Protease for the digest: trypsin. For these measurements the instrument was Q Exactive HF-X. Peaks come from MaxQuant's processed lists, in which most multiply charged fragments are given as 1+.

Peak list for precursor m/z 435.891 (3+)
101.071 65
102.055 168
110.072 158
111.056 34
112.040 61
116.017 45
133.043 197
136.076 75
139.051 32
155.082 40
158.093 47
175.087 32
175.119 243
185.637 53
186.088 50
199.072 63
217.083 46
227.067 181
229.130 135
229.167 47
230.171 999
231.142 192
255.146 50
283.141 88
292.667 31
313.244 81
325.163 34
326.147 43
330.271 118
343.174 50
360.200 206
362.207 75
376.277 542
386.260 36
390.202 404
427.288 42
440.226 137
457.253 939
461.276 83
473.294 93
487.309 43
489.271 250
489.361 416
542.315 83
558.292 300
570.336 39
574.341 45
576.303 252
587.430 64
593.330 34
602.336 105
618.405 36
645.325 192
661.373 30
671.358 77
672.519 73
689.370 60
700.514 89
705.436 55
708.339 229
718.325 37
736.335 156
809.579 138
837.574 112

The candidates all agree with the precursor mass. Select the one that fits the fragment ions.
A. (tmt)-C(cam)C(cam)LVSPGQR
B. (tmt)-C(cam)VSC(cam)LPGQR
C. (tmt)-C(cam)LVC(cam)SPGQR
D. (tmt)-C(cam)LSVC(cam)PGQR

Candidate B, (tmt)-C(cam)VSC(cam)LPGQR.

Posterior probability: 99%
Identified fragments: 101.071 Q immonium, 133.043 C(cam) immonium, 158.093 y1-NH3, 175.119 y1, 229.130 y4^2, 230.171 cleaved tag, 283.141 int. PGQ, 343.174 y3-NH3, 360.200 y3, 362.207 a1, 390.202 b1, 440.226 y4-NH3, 457.253 y4, 461.276 a2, 489.271 b2, 558.292 b3-H2O, 570.336 y5, 576.303 b3, 708.339 a4, 718.325 b4-H2O, 736.335 b4